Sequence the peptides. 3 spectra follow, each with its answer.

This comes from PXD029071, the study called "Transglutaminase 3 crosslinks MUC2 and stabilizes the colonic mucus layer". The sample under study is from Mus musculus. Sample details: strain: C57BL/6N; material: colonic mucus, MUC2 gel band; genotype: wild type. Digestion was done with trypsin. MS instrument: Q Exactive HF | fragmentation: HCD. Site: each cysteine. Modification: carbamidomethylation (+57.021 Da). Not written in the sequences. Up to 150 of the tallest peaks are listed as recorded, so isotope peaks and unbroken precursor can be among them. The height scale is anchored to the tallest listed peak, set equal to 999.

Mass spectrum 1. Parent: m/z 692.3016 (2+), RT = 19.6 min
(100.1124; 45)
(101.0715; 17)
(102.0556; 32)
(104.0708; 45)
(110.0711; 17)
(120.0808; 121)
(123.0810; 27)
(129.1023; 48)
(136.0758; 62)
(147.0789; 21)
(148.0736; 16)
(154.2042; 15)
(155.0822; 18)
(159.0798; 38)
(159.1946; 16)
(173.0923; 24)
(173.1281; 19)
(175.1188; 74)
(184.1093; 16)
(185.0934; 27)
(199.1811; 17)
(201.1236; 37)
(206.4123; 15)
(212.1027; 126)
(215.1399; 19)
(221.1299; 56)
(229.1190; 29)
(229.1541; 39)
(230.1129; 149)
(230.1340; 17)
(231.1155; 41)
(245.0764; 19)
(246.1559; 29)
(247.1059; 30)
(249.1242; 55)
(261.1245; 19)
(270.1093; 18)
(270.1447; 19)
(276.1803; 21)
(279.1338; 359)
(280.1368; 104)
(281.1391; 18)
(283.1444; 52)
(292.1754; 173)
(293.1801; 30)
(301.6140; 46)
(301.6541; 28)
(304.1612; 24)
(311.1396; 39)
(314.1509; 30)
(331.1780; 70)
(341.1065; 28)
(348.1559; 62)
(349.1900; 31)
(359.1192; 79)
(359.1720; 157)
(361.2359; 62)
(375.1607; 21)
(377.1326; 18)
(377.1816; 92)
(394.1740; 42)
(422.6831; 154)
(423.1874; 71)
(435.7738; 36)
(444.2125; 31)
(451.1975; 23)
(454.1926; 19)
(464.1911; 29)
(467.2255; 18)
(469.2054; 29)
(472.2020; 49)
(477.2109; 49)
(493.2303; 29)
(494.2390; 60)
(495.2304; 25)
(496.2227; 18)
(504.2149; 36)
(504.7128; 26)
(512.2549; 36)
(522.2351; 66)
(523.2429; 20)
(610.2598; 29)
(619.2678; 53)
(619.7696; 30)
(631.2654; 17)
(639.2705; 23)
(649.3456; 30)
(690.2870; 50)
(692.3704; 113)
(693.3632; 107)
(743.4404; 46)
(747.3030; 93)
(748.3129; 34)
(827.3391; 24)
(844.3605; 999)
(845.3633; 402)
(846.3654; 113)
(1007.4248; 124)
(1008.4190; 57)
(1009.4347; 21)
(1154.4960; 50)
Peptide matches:
#1 GATFYPGPECER, near certain
PTMs: only the fixed ones | Precursor mass error: -2.8 ppm | Matched intensity: 56% | Backbone bonds with an ion: 8 of 11 | Organism: Mus musculus | Precursor neutral mass: 1382.589 Da | Stretches of unproven order: G1-T3, P8-E9
Peaks accounted for: 101.0715 a2, 102.0556 E immonium, 120.0808 F immonium, 136.0758 Y immonium, 155.0822 int PG, 173.0923 int AT, 175.1188 y1, 212.1027 b3-H2O, 221.1299 int TF-CO, 230.1129 b3, 231.1155 b3 13C, 249.1242 int TF, 261.1245 int YP, 283.1444 int FY-CO, 304.1612 y2, 311.1396 int FY, 359.1720 b4-H2O, 377.1816 b4, 422.6831 y7 2+, 423.1874 y7 2+ 13C, 464.1911 y3, 504.2149 y8 2+, 504.7128 y8 2+ 13C, 522.2351 b5-H2O, 523.2429 b5-H2O 13C, 619.2678 y10-H2O 2+, 619.7696 y10-H2O 2+ 13C, 690.2870 y5, 747.3030 y6, 748.3129 y6 13C, 827.3391 y7-NH3, 844.3605 y7, 845.3633 y7 13C, 846.3654 y7 13C2, 1007.4248 y8, 1154.4960 y9

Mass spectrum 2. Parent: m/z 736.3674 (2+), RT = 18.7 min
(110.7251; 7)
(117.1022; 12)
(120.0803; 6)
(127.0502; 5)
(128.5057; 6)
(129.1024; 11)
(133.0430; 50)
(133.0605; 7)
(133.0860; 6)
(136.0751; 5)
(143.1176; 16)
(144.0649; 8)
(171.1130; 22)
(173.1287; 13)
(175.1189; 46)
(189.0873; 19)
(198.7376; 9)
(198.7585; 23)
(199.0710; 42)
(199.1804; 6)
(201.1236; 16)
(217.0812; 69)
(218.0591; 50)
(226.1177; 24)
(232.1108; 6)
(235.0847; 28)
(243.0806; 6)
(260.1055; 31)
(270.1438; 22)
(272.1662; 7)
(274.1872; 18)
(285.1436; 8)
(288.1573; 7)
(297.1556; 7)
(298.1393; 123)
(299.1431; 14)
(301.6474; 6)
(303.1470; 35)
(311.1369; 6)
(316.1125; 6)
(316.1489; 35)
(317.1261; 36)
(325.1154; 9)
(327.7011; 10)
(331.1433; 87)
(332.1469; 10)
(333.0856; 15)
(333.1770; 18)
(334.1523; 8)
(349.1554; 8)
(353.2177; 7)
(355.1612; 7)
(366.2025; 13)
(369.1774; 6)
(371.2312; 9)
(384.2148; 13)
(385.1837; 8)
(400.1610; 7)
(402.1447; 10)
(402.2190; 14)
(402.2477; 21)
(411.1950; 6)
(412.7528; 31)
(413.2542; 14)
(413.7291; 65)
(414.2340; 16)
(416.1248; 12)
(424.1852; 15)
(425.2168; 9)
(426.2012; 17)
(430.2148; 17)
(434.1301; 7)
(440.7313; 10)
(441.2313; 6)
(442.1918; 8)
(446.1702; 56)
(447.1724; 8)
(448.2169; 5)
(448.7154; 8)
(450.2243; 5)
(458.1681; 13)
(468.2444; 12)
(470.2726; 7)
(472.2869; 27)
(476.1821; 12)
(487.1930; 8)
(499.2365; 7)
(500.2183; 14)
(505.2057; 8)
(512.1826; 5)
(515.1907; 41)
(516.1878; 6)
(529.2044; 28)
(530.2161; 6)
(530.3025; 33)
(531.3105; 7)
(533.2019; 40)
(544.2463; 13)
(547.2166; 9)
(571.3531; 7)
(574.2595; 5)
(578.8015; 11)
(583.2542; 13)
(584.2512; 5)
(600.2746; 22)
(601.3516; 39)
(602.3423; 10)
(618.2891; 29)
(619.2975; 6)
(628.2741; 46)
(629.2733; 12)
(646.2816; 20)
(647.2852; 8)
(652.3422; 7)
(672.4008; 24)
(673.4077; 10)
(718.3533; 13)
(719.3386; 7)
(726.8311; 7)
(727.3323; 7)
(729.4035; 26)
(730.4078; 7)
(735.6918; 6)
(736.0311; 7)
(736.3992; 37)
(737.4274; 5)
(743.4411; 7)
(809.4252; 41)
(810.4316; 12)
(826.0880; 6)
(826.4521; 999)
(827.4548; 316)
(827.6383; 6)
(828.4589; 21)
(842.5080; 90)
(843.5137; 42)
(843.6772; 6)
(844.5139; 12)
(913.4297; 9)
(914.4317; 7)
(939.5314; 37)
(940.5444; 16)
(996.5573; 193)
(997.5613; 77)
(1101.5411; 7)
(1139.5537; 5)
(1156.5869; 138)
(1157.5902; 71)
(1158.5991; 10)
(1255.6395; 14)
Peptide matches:
#1 DTVCGLPQAQQVR, near certain
PTMs: only the fixed ones | Precursor mass error: -3.2 ppm | Matched intensity: 74% | Backbone bonds with an ion: 11 of 12 | Organism: Mus musculus | Precursor neutral mass: 1470.720 Da | Stretches of unproven order: D1-T2
Peaks accounted for: 133.0430 C(cam) immonium, 143.1176 int GL-CO, 171.1130 int GL, 173.1287 int TV-CO, 175.1189 y1, 189.0873 a2, 199.0710 b2-H2O, 201.1236 int TV, 217.0812 b2, 218.0591 int CG, 226.1177 int PQ, 232.1108 int VC-CO, 260.1055 int VC, 274.1872 y2, 288.1573 a3, 297.1556 int PQA, 298.1393 b3-H2O, 299.1431 b3-H2O 13C, 316.1489 b3, 317.1261 int VCG, 331.1433 int CGL, 332.1469 int CGL 13C, 402.2477 y3, 413.7291 y7 2+, 414.2340 y7 2+ 13C, 425.2168 int PQAQ, 430.2148 int VCGL, 458.1681 b4-H2O, 470.2726 y8 2+, 476.1821 b4, 505.2057 a5, 515.1907 b5-H2O, 530.3025 y4, 531.3105 y4 13C, 533.2019 b5, 578.8015 y10 2+, 601.3516 y5, 618.2891 a6, 619.2975 a6 13C, 628.2741 b6-H2O, 629.2733 b6-H2O 13C, 646.2816 b6, 647.2852 b6 13C, 652.3422 int PQAQQV, 729.4035 y6, 730.4078 y6 13C, 809.4252 y7-NH3, 810.4316 y7-NH3 13C, 826.4521 y7, 827.4548 y7 13C, 828.4589 y7 13C2, 939.5314 y8, 996.5573 y9, 997.5613 y9 13C, 1139.5537 y10-NH3, 1156.5869 y10, 1157.5902 y10 13C, 1158.5991 y10 13C2, 1255.6395 y11

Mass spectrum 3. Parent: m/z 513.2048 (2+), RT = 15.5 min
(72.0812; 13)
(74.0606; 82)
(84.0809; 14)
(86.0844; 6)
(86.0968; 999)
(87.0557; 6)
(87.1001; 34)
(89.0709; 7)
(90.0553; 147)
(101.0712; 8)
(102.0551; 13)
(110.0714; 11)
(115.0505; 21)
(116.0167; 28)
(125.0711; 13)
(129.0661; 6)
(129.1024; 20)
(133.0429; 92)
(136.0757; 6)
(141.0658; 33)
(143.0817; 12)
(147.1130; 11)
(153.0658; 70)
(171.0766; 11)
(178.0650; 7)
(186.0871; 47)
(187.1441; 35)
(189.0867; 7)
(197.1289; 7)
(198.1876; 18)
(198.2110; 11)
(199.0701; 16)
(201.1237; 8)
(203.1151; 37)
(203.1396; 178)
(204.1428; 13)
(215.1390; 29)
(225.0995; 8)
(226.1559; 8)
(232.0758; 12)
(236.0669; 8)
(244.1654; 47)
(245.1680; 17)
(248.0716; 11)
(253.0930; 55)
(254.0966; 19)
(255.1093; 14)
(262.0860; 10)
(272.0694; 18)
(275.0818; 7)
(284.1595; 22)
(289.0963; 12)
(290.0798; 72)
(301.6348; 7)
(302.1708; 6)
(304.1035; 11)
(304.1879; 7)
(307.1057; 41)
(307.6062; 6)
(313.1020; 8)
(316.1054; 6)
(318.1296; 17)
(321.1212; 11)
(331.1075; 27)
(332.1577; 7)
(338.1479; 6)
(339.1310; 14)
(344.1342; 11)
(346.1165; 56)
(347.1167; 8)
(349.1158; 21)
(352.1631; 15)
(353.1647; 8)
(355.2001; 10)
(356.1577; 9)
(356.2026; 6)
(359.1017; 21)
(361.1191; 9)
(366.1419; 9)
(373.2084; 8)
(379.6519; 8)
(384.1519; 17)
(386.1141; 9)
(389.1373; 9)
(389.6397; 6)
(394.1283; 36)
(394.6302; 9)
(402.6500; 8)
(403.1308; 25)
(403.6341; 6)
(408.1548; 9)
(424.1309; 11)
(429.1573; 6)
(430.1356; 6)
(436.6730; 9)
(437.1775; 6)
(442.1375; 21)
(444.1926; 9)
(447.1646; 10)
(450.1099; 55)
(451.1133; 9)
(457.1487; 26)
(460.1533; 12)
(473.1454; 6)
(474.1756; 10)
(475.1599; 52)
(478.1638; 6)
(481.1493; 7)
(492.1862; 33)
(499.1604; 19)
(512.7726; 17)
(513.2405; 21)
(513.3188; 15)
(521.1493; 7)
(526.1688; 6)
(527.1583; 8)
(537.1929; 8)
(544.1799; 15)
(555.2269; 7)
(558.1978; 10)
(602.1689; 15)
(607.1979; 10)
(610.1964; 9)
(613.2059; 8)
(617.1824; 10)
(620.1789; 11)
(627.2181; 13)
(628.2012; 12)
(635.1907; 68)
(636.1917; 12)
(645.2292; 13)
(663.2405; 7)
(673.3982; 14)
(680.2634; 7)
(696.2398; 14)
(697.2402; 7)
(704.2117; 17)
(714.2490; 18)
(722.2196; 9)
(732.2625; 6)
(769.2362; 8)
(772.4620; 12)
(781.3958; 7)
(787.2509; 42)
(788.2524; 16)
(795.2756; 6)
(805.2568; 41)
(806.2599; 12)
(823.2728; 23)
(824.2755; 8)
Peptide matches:
#1 GGACECSTLA, near certain
PTMs: only the fixed ones | Precursor mass error: -0.3 ppm | Matched intensity: 63% | Backbone bonds with an ion: 8 of 9 | Organism: Mus musculus | Precursor neutral mass: 1024.395 Da | Stretches of unproven order: none
Peaks accounted for: 74.0606 T immonium, 86.0968 L/I immonium, 87.0557 a2, 87.1001 L/I immonium 13C, 90.0553 y1, 101.0712 int GA-CO, 102.0551 E immonium, 115.0505 b2, 129.0661 int GA, 133.0429 C(cam) immonium, 171.0766 int ST-H2O, 186.0871 b3, 187.1441 int TL-CO, 189.0867 int ST, 197.1289 int TL-H2O, 203.1396 y2, 204.1428 y2 13C, 215.1390 int TL, 232.0758 int AC, 248.0716 int CS, 262.0860 int CE-CO, 272.0694 int CE-H2O, 284.1595 int STL-H2O, 289.0963 int GAC, 290.0798 int CE, 302.1708 int STL, 304.1879 y3, 331.1075 int CST-H2O, 346.1165 b4, 347.1167 b4 13C, 349.1158 int CST, 361.1191 int ACE, 373.2084 y4-H2O, 447.1646 a5, 450.1099 int CEC, 451.1133 int CEC 13C, 457.1487 b5-H2O, 475.1599 b5, 478.1638 int ECST, 521.1493 int ACEC, 607.1979 a6, 617.1824 b6-H2O, 635.1907 b6, 636.1917 b6 13C, 704.2117 b7-H2O, 722.2196 b7, 795.2756 a8, 805.2568 b8-H2O, 806.2599 b8-H2O 13C, 823.2728 b8, 824.2755 b8 13C